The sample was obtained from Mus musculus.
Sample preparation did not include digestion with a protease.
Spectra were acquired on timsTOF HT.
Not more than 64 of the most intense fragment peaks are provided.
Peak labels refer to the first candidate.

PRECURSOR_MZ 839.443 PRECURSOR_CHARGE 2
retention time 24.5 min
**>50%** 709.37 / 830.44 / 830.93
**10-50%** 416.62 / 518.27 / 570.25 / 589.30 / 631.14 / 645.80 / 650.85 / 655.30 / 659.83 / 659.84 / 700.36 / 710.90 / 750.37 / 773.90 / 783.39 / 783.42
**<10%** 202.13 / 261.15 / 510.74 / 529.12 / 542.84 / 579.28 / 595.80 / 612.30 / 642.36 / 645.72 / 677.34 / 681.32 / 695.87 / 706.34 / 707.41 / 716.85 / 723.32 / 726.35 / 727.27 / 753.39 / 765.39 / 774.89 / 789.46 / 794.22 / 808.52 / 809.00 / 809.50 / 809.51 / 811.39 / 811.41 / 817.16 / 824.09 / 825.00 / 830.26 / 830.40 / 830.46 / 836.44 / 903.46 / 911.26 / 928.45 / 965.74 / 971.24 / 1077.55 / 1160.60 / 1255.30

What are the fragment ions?
261.15 y2 | 710.90 y12++ | 518.27 b4 | 589.30 b5 | 595.80 b10++ | 659.84 b11++ | 709.37 b12++ | 773.90 b13++ | 650.85 b11-H2O++ | 765.39 b13-NH3++ | 830.44 parent-H2O++ | 830.93 parent-NH3++

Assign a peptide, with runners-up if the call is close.
- QEFLATRTNEKVEL, 0.98

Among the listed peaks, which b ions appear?
b4, b5, b10, b11, b12 and b13.